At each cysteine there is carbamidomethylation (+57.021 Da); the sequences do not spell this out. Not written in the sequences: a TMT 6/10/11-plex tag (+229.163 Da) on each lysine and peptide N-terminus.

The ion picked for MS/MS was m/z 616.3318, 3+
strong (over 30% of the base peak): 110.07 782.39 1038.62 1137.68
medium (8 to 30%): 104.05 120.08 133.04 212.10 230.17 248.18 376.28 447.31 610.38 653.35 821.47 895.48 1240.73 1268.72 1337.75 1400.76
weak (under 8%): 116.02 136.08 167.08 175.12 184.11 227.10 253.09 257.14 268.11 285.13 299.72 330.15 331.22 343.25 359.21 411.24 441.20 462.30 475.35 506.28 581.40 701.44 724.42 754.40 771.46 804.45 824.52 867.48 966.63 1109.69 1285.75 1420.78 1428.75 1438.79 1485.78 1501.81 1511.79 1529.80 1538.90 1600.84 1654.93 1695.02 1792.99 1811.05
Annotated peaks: 376.28 y1 +K, 447.31 y2 +A, 610.38 y3 +Y, 724.42 y4 +N, 821.47 y5 +P, 411.24 y5^2, 359.21 b1 +E, 506.28 b2 +F, 653.35 b3 +F, 782.39 b4 +E, 895.48 b5 +I, 804.45 y5-NH3, 331.22 a1, 754.40 a4, 867.48 a5, 104.05 imm. M, 120.08 imm. F, 136.08 imm. Y, 230.17 tag ion
Proposed sequence: EFFEIMPNYAK
How sure: near certain, 99%
Molecular formula: C82[13C]8H133N15[15N]2O22S | Theoretical neutral mass: 1845.9741 Da | Precursor mass error: -0.3 ppm | Cleavages seen: 10 of 10 | From protein: Propionyl-CoA carboxylase beta chain, mitochondrial (PCCB, P05166) | Location: 328-338 | Measured neutral mass: 1845.974 Da

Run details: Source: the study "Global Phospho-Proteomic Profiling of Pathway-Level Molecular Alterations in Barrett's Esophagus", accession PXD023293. The analysed material came from Homo sapiens. Digestion enzyme: trypsin. Acquired on Q Exactive HF-X. Fragment peaks have been charge-reduced to 1+ wherever their charge could be determined.